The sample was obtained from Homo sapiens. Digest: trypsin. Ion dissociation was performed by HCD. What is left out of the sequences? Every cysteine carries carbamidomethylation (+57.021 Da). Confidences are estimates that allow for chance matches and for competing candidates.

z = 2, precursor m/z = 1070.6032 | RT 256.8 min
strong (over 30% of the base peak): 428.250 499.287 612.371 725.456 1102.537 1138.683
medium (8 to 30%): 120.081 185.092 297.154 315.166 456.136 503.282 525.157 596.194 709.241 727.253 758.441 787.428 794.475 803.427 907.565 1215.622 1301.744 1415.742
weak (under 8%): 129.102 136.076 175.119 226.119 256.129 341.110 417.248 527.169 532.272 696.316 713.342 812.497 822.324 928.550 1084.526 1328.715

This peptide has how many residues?
20 residues in total.

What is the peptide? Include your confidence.
[Carbamyl]-LSALALLSLLPSDNSVIQDK (confidence 99%)

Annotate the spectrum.
129.102 a1; 185.092 PS internal; 226.119 b2-H2O; 297.154 b3-H2O; 315.166 b3; 428.250 b4; 499.287 b5; 503.282 y4; 612.371 b6; 725.456 b7; 794.475 b8-H2O; 803.427 y7; 907.565 b9-H2O; 1084.526 y10-H2O; 1102.537 y10; 1215.622 y11; 1328.715 y12; 1415.742 y13